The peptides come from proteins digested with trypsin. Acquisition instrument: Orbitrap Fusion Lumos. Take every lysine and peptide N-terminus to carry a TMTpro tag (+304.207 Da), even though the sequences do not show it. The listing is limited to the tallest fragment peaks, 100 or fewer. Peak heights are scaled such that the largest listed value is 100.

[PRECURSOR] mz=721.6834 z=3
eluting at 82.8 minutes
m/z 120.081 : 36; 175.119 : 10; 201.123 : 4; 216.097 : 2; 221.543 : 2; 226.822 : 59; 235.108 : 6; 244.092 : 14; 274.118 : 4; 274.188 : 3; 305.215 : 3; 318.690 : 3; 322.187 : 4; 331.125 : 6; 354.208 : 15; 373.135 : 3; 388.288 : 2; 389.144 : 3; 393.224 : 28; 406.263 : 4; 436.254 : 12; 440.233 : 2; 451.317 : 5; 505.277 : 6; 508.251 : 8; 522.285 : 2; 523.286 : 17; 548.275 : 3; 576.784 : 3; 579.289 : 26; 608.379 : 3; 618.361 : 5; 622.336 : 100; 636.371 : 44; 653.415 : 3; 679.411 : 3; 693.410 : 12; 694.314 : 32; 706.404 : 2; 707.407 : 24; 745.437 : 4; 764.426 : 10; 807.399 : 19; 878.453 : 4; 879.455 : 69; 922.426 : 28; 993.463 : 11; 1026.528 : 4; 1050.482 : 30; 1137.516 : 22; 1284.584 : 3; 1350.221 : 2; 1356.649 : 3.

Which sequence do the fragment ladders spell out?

Neutral mass 2162.028 Da (precursor m/z 721.6834, 3+).

y ladder from the C-terminus, baseline water + proton = 19.018:
y1 175.119: +156.101 = R
y2 322.187: +147.068 = F
y3 393.224: +71.037 = A
y4 508.251: +115.027 = D
y5 579.289: +71.038 = A
y6 694.314: +115.025 = D
y7 807.399: +113.085 = L/I
y8 922.426: +115.027 = D
y9 993.463: +71.037 = A
y10 1050.482: +57.019 = G
y11 1137.516: +87.034 = S
y12 1284.584: +147.068 = F
Going from the last y ion to the whole peptide (MH+): 878.45 = an unresolved gap

The b-ion series, read from the N-terminus, with a start of 1.007 (one proton):
b1 436.254: +435.247 = M with the terminal +304.21
b2 523.286: +87.032 = S
b3 636.371: +113.085 = L/I
b4 707.407: +71.036 = A
b5 764.426: +57.019 = G
b6 879.455: +115.029 = D
b7 1026.528: +147.073 = F
b? 1356.649: +330.121 = an unresolved gap

MSLAGDFSGADIDADAFR is the matched peptide, and its calculated mass is 2162.027 Da. The masses do not tell L from I, so that choice is not read from the ladders.

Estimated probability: 99%
Identified fragments:
  175.119 y1
  322.187 y2
  393.224 y3
  508.251 y4
  579.289 y5
  694.314 y6
  807.399 y7
  922.426 y8
  993.463 y9
  1050.482 y10
  1137.516 y11
  1284.584 y12
  436.254 b1
  523.286 b2
  636.371 b3
  707.407 b4
  764.426 b5
  879.455 b6
  1026.528 b7
  1356.649 b11
  505.277 b2-H2O
  618.361 b3-H2O
  608.379 a3
  679.411 a4
  201.123 int(SL)
  216.097 int(SGA)
  235.108 int(FS)
  244.092 int(AGD)
  331.125 int(SGAD)
  373.135 int(DADA)
  120.081 immonium F
  305.215 cleaved tag